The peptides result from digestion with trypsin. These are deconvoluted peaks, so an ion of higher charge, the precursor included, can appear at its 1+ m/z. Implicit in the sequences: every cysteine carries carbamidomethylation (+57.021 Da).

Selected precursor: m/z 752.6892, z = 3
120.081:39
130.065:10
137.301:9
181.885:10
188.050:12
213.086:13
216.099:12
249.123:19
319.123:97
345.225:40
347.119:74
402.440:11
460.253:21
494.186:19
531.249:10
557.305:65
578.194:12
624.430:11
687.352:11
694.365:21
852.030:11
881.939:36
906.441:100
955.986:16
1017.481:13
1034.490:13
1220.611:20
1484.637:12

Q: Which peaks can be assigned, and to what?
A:
mz,ion
345.23,y3
460.25,y4
557.31,y5
694.37,y6
906.44,y8
1034.49,y9
1220.61,y11
881.94,y16++
347.12,b2
494.19,b3
1017.48,y9-NH3
319.12,a2
213.09,internal-PD
216.10,internal-SQ
120.08,F immonium

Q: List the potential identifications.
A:
  CWFIDVSQSVQPDHPN(deam)GLR [firm]

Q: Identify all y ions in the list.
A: y3, y4, y5, y6, y8, y9, y11 and y16.

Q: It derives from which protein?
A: Serine/threonine-protein kinase RIO3 (LOC113503675, A0A7E5WN18, Trichoplusia ni), residues 415 to 433.

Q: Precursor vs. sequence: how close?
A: Taking 752.6883 as the calculated m/z, the error equals +1.2 ppm.

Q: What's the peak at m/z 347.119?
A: Ion b2 is the peak at m/z 347.119: the first 2 residues (CW), charge 1+.